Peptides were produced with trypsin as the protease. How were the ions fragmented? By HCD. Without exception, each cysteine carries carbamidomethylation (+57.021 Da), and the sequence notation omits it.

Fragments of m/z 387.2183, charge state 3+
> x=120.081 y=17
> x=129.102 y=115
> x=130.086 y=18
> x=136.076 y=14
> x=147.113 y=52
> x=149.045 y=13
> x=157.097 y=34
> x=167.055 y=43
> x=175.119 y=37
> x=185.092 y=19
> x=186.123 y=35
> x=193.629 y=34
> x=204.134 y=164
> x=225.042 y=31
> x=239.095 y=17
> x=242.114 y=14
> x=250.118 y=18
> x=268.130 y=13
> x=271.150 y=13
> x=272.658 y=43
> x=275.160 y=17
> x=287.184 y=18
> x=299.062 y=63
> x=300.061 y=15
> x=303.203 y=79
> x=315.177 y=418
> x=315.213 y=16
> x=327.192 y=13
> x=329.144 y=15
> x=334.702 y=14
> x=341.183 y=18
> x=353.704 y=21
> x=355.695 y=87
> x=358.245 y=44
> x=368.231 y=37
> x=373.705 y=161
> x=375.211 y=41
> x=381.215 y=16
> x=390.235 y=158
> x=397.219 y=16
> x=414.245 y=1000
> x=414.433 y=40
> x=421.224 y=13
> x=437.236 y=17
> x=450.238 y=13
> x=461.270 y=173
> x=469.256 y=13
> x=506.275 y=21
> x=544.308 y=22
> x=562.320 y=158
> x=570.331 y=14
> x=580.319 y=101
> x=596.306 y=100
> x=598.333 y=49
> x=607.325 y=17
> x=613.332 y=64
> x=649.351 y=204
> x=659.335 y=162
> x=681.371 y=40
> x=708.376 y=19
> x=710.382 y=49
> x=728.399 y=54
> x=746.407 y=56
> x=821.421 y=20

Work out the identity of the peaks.
147.113 y1 +K | 204.134 y2 +G | 303.203 y3 +V | 390.235 y4 +S | 461.270 y5 +A | 562.320 y6 +T | 649.351 y7 +S | 746.407 y8 +P | 373.705 y8^2+ | 315.177 b3 +RTG | 414.245 b4 +V | 598.333 b6 +PS | 129.102 y1-18 | 130.086 y1-17 | 186.123 y2-18 | 544.308 y6-18 | 272.658 y6-18^2+ | 728.399 y8-18 | 397.219 b4-17 | 580.319 b6-18 | 681.371 b7-18 | 287.184 a3 | 381.215 precursor-18^3+ | 157.097 GV internal | 185.092 PS internal | 341.183 GVPS internal

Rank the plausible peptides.
1. RTGVPSTASVGK - 0.99

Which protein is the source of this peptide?
Protein ITPRID2 (ITPRID2, P28290), residues 1126 to 1137.

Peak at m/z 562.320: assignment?
m/z 562.320 is y6: the last 6 residues (TASVGK), charge 1+.